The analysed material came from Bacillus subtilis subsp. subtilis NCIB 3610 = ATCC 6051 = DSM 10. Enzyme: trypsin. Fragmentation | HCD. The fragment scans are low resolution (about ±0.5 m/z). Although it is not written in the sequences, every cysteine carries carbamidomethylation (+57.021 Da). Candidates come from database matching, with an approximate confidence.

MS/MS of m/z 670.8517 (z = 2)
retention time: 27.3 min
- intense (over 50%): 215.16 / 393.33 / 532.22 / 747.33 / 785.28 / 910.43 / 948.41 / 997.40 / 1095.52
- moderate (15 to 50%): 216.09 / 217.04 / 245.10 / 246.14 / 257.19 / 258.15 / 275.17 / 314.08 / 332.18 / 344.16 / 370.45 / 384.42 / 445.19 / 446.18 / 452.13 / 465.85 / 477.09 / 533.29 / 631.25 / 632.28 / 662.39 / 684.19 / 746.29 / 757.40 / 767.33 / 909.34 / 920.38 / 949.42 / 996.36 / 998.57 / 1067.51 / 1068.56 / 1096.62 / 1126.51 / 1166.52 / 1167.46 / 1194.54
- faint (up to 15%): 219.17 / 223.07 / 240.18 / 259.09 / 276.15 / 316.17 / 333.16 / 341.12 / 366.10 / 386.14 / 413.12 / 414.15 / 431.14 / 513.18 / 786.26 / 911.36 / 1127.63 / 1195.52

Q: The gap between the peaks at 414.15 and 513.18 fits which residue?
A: With a residue mass of 99.07, valine (V) matches the gap of 99.03.

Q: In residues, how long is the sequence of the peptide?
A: Peptide length = 12 residues.

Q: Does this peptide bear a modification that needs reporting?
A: No, there is none to report.

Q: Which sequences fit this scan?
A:
1) RGEAVGNTYFVK (99%)

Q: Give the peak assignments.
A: y2 = 246.14, a4 or y6++ = 386.14, y3 or b8++ = 393.33, b4 = 414.15, b5 = 513.18, b7 = 684.19, a8 = 757.40, b8-H2O = 767.33, b8 = 785.28, b8 13C = 786.26, b9 = 948.41, b9 13C = 949.42, b10 = 1095.52, b10 13C = 1096.62, b11 = 1194.54, b11 13C = 1195.52

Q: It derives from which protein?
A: Alkanesulfonate monooxygenase (ssuD, P40402), residues 361 to 372.

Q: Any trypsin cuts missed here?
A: Number missed: 1, directly after R1.

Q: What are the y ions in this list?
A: y2.

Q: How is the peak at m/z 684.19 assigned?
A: The ion b7 accounts for m/z 684.19: the first 7 residues (RGEAVGN), charge 1+.